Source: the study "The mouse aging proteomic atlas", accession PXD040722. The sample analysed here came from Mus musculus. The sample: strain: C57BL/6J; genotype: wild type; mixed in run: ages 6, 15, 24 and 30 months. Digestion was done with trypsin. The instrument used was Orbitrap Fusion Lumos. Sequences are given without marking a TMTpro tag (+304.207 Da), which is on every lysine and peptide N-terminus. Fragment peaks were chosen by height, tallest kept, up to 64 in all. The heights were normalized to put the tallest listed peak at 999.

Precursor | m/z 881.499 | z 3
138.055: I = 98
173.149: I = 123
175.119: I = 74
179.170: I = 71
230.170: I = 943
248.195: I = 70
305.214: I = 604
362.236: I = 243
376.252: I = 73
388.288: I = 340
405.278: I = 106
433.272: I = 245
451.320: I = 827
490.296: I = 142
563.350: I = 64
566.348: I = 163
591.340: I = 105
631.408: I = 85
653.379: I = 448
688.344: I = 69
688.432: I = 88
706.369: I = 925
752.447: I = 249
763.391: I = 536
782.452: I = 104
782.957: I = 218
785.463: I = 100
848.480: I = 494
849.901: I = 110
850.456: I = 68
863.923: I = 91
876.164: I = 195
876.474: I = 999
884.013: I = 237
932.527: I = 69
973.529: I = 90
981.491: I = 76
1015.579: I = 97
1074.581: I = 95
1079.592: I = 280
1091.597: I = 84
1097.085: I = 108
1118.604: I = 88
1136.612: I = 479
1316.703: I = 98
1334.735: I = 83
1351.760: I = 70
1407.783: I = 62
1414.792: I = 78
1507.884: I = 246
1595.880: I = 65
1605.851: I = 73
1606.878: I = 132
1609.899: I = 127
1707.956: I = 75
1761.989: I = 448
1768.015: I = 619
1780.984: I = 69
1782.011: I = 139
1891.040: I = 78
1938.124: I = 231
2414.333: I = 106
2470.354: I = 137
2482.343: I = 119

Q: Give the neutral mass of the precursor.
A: (m/z − 1.00728) × 3 = 2641.475 Da.

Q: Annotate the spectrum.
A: y1 +K (451.320), y2 +D (566.348), y3 +S (653.379), y4 +V (752.447), y7 +PTE (1079.592), y8 +G (1136.612), y11²⁺ +PTK (884.013), b1 +G (362.236), b2 +A (433.272), b3 +G (490.296), b4 +T (591.340), b5 +N(+0.98) (706.369), b6 +G (763.391), b7 +L (876.474), b8 +P (973.529), b9 +T (1074.581), b11²⁺ +KG (782.452), b13 +PT (1761.989), b14 +E (1891.040), y8-H2O (1118.604), a2 (405.278), a4 (563.350), a7 (848.480), int(PTK) (631.408), int(PTKG) (688.432), cleaved tag (305.214)

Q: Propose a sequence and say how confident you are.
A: GAGTN(+0.98)GLPTKGPTEVSDK
P(correct): 99%

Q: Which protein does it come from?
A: UPF0729 protein C18orf32 homolog (Q91WE4), residues 52 to 69.

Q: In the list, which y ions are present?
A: y1, y2, y3, y4, y7, y8 and y11.

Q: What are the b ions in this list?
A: b1, b2, b3, b4, b5, b6, b7, b8, b9, b11, b13 and b14.